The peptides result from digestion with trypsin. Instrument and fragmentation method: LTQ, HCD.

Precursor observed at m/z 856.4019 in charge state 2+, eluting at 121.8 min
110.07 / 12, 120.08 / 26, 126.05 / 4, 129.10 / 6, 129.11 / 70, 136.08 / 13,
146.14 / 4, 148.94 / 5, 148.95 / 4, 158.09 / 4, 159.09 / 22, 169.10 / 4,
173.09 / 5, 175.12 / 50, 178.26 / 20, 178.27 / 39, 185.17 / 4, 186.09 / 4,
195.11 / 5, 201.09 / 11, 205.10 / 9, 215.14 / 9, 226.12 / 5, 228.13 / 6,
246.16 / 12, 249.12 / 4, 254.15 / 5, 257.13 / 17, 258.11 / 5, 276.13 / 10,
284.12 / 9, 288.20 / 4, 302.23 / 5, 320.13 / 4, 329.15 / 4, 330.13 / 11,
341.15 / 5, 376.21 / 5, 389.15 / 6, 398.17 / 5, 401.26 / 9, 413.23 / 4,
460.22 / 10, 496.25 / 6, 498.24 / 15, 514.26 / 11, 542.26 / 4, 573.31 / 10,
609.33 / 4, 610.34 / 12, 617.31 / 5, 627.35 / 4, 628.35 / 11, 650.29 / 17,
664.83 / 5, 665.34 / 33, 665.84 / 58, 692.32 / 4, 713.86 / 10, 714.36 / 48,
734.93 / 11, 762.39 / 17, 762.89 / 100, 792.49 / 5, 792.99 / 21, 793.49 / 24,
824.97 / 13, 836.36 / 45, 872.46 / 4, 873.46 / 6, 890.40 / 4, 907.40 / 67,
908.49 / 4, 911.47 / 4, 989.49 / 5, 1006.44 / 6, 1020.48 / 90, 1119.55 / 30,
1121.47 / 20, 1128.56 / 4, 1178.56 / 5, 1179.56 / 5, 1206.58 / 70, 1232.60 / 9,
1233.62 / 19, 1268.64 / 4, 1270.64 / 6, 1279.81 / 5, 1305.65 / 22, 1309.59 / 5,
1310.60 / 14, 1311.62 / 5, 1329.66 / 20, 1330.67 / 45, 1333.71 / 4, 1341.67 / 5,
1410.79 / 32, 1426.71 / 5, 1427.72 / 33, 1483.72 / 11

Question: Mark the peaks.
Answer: y1 at 175.12 | y6 at 650.29 | y8 at 836.36 | y9 at 907.40 | y10 at 1020.48 | y12 at 1206.58 | y13 at 1305.65 | b2 at 205.10 | b3 at 320.13 | b7 at 692.32 | b12 at 1119.55 | y1-NH3 at 158.09 | b4-H2O at 389.15 | internal AGE at 258.11 | immonium F at 120.08

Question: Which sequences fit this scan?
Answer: {"FGN[Deamidated]SVSVIAGEGTGMER": "99%"}

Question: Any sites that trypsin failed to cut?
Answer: Missed sites: 0.

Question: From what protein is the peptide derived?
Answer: Modulator of DNA gyrase protein (pmbA, Q2KBY4), residues 177 to 193.